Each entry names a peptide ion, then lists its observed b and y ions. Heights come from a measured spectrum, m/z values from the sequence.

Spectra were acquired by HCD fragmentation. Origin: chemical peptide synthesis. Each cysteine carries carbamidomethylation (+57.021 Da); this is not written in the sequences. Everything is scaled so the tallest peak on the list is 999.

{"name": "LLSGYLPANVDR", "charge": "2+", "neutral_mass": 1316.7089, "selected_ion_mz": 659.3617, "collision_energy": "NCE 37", "peakList": {"175.12": [417, "y1"], "227.18": [231, "b2"], "290.15": [36, "y2"], "314.21": [29, "b3"], "336.18": [76, "y6(2+)"], "371.23": [21, "b4"], "389.21": [26, "y3"], "392.72": [10, "y7(2+)"], "503.26": [46, "y4"], "534.29": [36, "b5"], "574.29": [61, "y5"], "647.38": [2, "b6"], "671.35": [999, "y6"], "784.43": [222, "y7"], "929.51": [1, "b9"], "947.49": [70, "y8"], "1004.52": [127, "y9"], "1091.55": [468, "y10"], "1204.63": [26, "y11"]}}

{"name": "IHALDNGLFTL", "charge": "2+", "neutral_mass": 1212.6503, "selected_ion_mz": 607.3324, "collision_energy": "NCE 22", "peakList": {"132.10": [234, "y1"], "233.15": [844, "y2"], "251.15": [55, "b2"], "380.22": [183, "y3"], "417.73": [71, "b8(2+)"], "491.26": [234, "b9(2+)"], "541.79": [612, "b10(2+)"], "664.34": [130, "b6"], "721.36": [121, "b7"], "834.45": [738, "b8"], "981.52": [999, "b9"], "1082.56": [222, "b10"]}}

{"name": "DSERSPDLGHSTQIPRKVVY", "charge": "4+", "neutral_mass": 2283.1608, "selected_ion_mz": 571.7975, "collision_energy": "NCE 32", "peakList": {"182.08": [980, "y1"], "203.07": [59, "b2"], "281.15": [136, "y2"], "288.12": [13, "b5(2+)"], "336.65": [32, "b6(2+)"], "381.24": [35, "y6(2+)"], "394.16": [79, "b7(2+)"], "443.25": [425, "y11(3+)"], "450.71": [43, "b8(2+)"], "462.26": [227, "y12(3+)"], "479.22": [29, "b9(2+)"], "488.21": [69, "b4"], "499.96": [455, "y13(3+)"], "501.81": [17, "y8(2+)"], "547.75": [239, "b10(2+)"], "552.33": [79, "y9(2+)"], "570.65": [25, "y15(3+)"], "575.24": [112, "b5"], "591.26": [145, "b11(2+)"], "592.96": [22, "b16(3+)"], "595.85": [468, "y10(2+)"], "599.66": [22, "y16(3+)"], "635.66": [361, "b17(3+)"], "641.79": [80, "b12(2+)"], "651.69": [35, "y17(3+)"], "664.38": [229, "y11(2+)"], "668.68": [530, "b18(3+)"], "672.29": [89, "b6"], "692.89": [272, "y12(2+)"], "694.71": [43, "y18(3+)"], "701.70": [525, "b19(3+)"], "705.82": [243, "b13(2+)"], "723.72": [24, "y19(3+)"], "749.43": [42, "y13(2+)"], "761.47": [286, "y6"], "787.32": [999, "b7"], "874.55": [41, "y7"], "900.41": [91, "b8"], "952.98": [36, "b17(2+)"], "957.43": [377, "b9"], "1002.52": [45, "b18(2+)"], "1094.49": [16, "b10"], "1103.66": [26, "y9"], "1190.69": [44, "y10"]}}

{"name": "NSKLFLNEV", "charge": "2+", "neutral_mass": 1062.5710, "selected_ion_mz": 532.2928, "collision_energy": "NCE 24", "peakList": {"118.09": [999, "y1"], "202.08": [233, "b2"], "247.13": [339, "y2"], "361.17": [350, "y3"], "409.23": [286, "b7(2+)"], "443.26": [390, "b4"], "473.75": [739, "b8(2+)"], "590.33": [502, "b5"], "621.32": [148, "y5"], "703.41": [580, "b6"], "817.46": [696, "b7"], "862.50": [333, "y7"], "946.50": [746, "b8"], "949.54": [167, "y8"]}}

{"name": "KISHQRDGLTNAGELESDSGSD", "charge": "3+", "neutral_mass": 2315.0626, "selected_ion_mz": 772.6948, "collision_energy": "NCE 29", "peakList": {"134.04": [226, "y1"], "221.08": [552, "y2"], "242.19": [27, "b2"], "278.10": [135, "y3"], "329.22": [16, "b3"], "365.13": [118, "y4"], "433.24": [19, "b7(2+)"], "461.75": [7, "b8(2+)"], "466.28": [41, "b4"], "480.16": [37, "y5"], "518.29": [46, "b9(2+)"], "567.19": [66, "y6"], "568.81": [50, "b10(2+)"], "594.34": [14, "b5"], "625.83": [144, "b11(2+)"], "661.35": [205, "b12(2+)"], "689.86": [185, "b13(2+)"], "696.23": [29, "y7"], "750.44": [15, "b6"], "754.38": [999, "b14(2+)"], "809.32": [16, "y8"], "810.93": [607, "b15(2+)"], "865.46": [52, "b7"], "875.45": [682, "b16(2+)"], "918.96": [172, "b17(2+)"], "976.48": [401, "b18(2+)"], "1019.99": [201, "b19(2+)"], "1048.50": [283, "b20(2+)"], "1092.02": [28, "b21(2+)"], "1136.62": [14, "b10"], "1250.66": [14, "b11"]}}